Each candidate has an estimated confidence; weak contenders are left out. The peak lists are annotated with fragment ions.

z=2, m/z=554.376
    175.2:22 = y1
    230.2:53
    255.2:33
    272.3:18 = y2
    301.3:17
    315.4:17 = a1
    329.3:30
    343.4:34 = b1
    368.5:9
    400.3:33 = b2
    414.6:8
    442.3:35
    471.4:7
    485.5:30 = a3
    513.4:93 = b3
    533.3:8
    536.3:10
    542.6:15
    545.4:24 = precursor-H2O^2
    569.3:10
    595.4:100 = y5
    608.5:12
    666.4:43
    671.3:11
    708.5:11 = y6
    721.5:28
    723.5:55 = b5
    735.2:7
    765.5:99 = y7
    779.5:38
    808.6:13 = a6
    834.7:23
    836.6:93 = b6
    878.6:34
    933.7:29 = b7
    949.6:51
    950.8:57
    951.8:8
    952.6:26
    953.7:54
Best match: [TMT6plex]-LGIPLLPR, probability 0.99
PTMs: a TMT 6/10/11-plex tag on the N-terminus
Calculated mass: 1106.7379 Da
Explained intensity: 52%
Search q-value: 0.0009

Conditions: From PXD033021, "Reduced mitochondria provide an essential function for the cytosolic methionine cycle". The sample derives from Paratrimastix pyriformis. Sample details: material: cells; tmt channels: differential centrifugation subcellular fractions (LOPIT). Protein cleavage by trypsin. Precursors were fragmented using CID; instrument: Orbitrap Fusion. Low-resolution MS/MS; allow 0.5 m/z on fragment masses.